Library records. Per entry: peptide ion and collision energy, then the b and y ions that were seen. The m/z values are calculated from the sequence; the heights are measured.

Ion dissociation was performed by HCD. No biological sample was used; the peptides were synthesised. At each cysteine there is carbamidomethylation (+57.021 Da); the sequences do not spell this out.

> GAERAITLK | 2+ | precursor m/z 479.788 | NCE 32
129.066	6	b2
147.113	100	y1
260.197	30	y2
299.669	3	b6++
350.193	11	b7++
351.237	8	y6++
361.245	17	y3
406.735	1	b8++
414.210	8	b4
415.758	2	y7++
451.277	3	y8++
474.329	2	y4
485.247	10	b5
545.366	4	y5
598.331	32	b6
699.378	77	b7
701.467	2	y6
812.462	55	b8

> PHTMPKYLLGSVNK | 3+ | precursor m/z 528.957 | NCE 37
147.113	26	y1
235.119	100	b2
261.156	46	y2
336.167	17	b3
346.681	2	b6++
360.224	9	y3
428.213	2	b7++
447.256	10	y4
467.207	18	b4
484.755	2	b8++
504.278	49	y5
511.306	3	y9++
559.832	6	y10++
564.260	5	b5
617.362	41	y6
625.352	2	y11++
692.355	11	b6
730.446	18	y7
744.406	2	y13++
855.418	2	b7
893.509	13	y8
968.502	2	b8
1021.604	2	y9
1118.657	6	y10

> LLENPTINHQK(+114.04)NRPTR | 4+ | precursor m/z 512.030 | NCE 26
227.175	25	b2
356.218	4	b3
470.261	2	b4
493.603	4	y11+++
506.267	6	b12+++
507.284	4	y7++
525.954	77	y12+++
558.301	10	b13+++
563.968	43	y13+++
575.813	6	y8++
580.807	1	b10++
606.982	100	y14+++
632.835	13	y9++
644.677	42	y15+++
689.377	10	y10++
739.900	7	y11++
788.427	58	y12++
845.448	12	y13++
909.970	2	y14++

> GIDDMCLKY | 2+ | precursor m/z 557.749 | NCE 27
171.113	22	b2
182.081	25	y1
286.140	7	b3
310.176	14	y2
401.167	2	b4
423.260	3	y3
529.238	2	y8++
532.207	2	b5
583.291	11	y4
692.238	5	b6
714.331	11	y5
805.322	4	b7
829.358	17	y6
933.417	4	b8
944.385	100	y7

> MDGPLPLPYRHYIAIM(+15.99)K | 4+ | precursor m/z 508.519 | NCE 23
147.113	2	y1
247.075	19	b2
294.148	2	y2
304.096	5	b3
401.149	2	b4
436.569	16	y10+++
478.269	7	y4
506.615	21	y12+++
514.233	22	b5
544.309	4	y13+++
576.660	9	y14+++
595.668	45	y15+++
605.824	4	y9++
611.286	15	b6
634.010	45	y16+++
639.327	2	b11++
654.350	100	y10++
710.892	7	y11++
724.370	2	b7
759.419	83	y12++
815.961	4	y13++